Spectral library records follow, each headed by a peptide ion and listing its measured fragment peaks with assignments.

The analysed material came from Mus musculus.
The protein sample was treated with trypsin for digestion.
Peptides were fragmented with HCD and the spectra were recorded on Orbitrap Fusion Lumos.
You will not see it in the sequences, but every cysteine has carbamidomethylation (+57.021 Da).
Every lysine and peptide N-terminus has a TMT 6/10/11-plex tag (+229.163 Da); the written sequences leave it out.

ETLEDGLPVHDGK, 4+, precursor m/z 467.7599
(120.081,0.04)
(169.134,0.17) (int(PV-28))
(178.199,0.10)
(178.206,0.06)
(197.128,0.05) (int(PV))
(227.066,0.07)
(230.170,0.22) (intact tag)
(237.135,0.06) (int(VH))
(253.093,0.12) (int(HD))
(331.218,0.09) (a1)
(334.188,0.09) (y4-18(2+))
(343.195,0.68) (y4(2+))
(348.187,0.04)
(351.166,0.05)
(359.213,0.38) (b1)
(376.276,0.17) (y1)
(392.729,0.06) (y5(2+))
(397.722,0.05)
(398.223,0.07)
(416.234,0.12)
(432.266,0.20) (a2)
(433.297,0.69) (y2)
(441.256,0.23) (y6(2+))
(441.757,0.24) (y6(2+) iso1)
(442.251,0.15) (b2-18)
(449.215,0.04) (int(PVHD))
(460.261,1.00) (b2)
(477.323,0.05)
(529.318,0.04)
(545.350,0.15) (a3)
(548.324,0.76) (y3)
(555.334,0.06) (b3-18)
(573.344,0.40) (b3)
(584.323,0.04)
(685.383,0.34) (y4)
(702.387,0.11) (b4)
(784.451,0.07) (y5)
(817.413,0.09) (b5)
(874.435,0.14) (b6)
(881.504,0.09) (y6)
Certainty: 0.99

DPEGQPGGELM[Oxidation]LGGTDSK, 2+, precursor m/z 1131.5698
(178.201,0.37)
(230.170,0.61) (intact tag)
(273.212,0.26)
(341.146,0.10) (int(PGGE))
(345.197,1.00) (b1)
(376.276,0.22) (y1)
(412.183,0.11) (int(PEGQ))
(463.308,0.88) (y2)
(543.298,0.10) (a3)
(571.293,0.22) (b3)
(578.336,0.16) (y3)
(628.314,0.23) (b4)
(645.341,0.22)
(679.383,0.08) (y4)
(728.378,0.41) (a5)
(736.404,0.16) (y5)
(756.373,0.71) (b5)
(793.425,0.35) (y6)
(906.508,0.22) (y7)
(989.547,0.24) (y8-64)
(1065.032,0.14)
(1091.065,0.10)
(1096.511,0.16) (b9)
(1100.073,0.90)
(1102.630,0.11) (y9-64)
(1103.630,0.12) (y9-64 iso1)
(1124.558,0.08)
(1209.596,0.12) (b10)
(1288.688,0.09) (y11-64)
(1289.691,0.10) (y11-64 iso1)
(1292.629,0.07) (b11-64)
(1293.639,0.08) (b11-64 iso1)
(1425.755,0.09)
(1442.769,0.33) (y13-64)
(1443.771,0.72)
(1507.769,0.13)
(1628.854,0.10)
(1736.836,0.08)
(1836.944,0.07)
(1854.944,0.17)
Certainty: 0.99

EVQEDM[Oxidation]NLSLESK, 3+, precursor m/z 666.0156
(173.128,0.10)
(178.204,0.18)
(230.170,0.23) (intact tag)
(262.085,0.05) (int(M[Oxidation]N))
(263.069,0.05) (int(DM[Oxidation]))
(359.213,0.17) (b1)
(374.102,0.07)
(376.276,0.31) (y1)
(415.708,0.05)
(430.286,0.06) (a2)
(458.281,0.39) (b2)
(463.308,0.71) (y2)
(505.243,0.09)
(513.314,0.30)
(514.249,0.14)
(558.345,0.06) (a3)
(570.790,0.08)
(574.313,0.05)
(574.340,0.12) (y3-18)
(586.340,0.56) (b3)
(592.350,0.76) (y3)
(596.788,0.06)
(602.789,0.09)
(605.794,0.06)
(673.408,0.07)
(687.387,0.06) (a4)
(705.434,0.45) (y4)
(715.382,0.36) (b4)
(741.425,0.09)
(774.456,0.09) (y5-18)
(792.466,0.90) (y5)
(812.398,0.09) (b5-18)
(830.409,1.00) (b5)
(905.550,0.06) (y6)
(913.446,0.12) (b6-64)
(977.444,0.24) (b6)
(999.494,0.06)
(1027.489,0.24) (b7-64)
(1063.493,0.06) (a7)
(1091.487,0.30) (b7)
Certainty: 0.99

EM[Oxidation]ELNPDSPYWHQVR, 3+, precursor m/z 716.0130
(159.091,0.16) (imm(W))
(175.119,0.20) (y1)
(178.201,0.39)
(185.092,0.12) (int(SP))
(213.087,0.40) (int(PD))
(230.170,0.14) (intact tag)
(233.128,0.18)
(266.125,0.13) (int(HQ))
(282.108,0.12) (int(PDS-18))
(286.150,0.12)
(300.119,0.18) (int(PDS))
(331.218,0.10) (a1)
(359.213,0.24) (b1)
(402.246,0.24) (y3)
(442.250,0.15) (b2-64)
(493.254,0.12) (y7(2+))
(506.248,0.28) (b2)
(522.278,0.13) (y4-17)
(539.305,0.65) (y4)
(543.297,0.19)
(571.292,0.51) (b3-64)
(607.296,0.17) (a3)
(635.290,1.00) (b3)
(684.377,0.28) (b4-64)
(725.384,0.65) (y5)
(748.375,0.38) (b4)
(770.424,0.13)
(798.419,0.71) (b5-64)
(862.417,0.57) (b5)
(888.447,0.39) (y6)
(985.499,0.72) (y7)
(986.502,0.78) (y7 iso1)
(1010.498,0.20) (b7-64)
(1072.531,0.56) (y8)
(1073.535,0.62) (y8 iso1)
(1187.558,0.16) (y9)
(1188.561,0.20) (y9 iso1)
(1267.600,0.11)
(1284.611,0.22) (y10)
(1285.614,0.35) (y10 iso1)
Certainty: 0.99